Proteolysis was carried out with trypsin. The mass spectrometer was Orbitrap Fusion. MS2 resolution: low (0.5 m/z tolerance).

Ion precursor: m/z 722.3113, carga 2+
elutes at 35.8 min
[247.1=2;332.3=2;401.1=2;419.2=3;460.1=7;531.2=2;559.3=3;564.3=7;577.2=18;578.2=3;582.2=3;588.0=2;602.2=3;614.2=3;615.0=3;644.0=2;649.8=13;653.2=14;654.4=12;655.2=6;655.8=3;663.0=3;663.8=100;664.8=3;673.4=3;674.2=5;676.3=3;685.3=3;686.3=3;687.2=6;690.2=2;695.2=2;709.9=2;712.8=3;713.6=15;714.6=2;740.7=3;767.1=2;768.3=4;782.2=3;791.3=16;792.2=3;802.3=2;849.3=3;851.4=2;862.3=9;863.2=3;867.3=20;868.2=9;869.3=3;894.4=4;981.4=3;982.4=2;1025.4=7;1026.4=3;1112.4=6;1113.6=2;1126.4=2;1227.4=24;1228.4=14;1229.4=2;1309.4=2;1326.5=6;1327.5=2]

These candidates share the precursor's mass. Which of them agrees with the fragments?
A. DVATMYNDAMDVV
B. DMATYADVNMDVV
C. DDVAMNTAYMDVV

Candidate B. The b and y ion matches total 6 for A, 17 for B and 6 for C.

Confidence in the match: very strong, 99%
Peaks accounted for: 1227.4 is b11 | 867.3 is b8 | 577.2 is y5 | 791.3 is y7 | 713.6 is p-H2O 2+ | 1228.4 is b11 M+1 | 653.2 is b6 | 862.3 is y8 | 868.2 is b8 M+1 | 564.3 is b5-H2O | 1025.4 is y9 | 1326.5 is b12 | 1112.4 is b10 | 768.3 is b7 | 981.4 is b9 | 582.2 is b5 | 849.3 is b8-H2O | 863.2 is y8 M+1 | 676.3 is y6 | 792.2 is y7 M+1 | 578.2 is y5 M+1 | 559.3 is y5-H2O | 419.2 is b4 | 1026.4 is y9 M+1 | 401.1 is b4-H2O | 982.4 is b9 M+1 | 1327.5 is b12 M+1 | 1113.6 is b10 M+1 | 247.1 is b2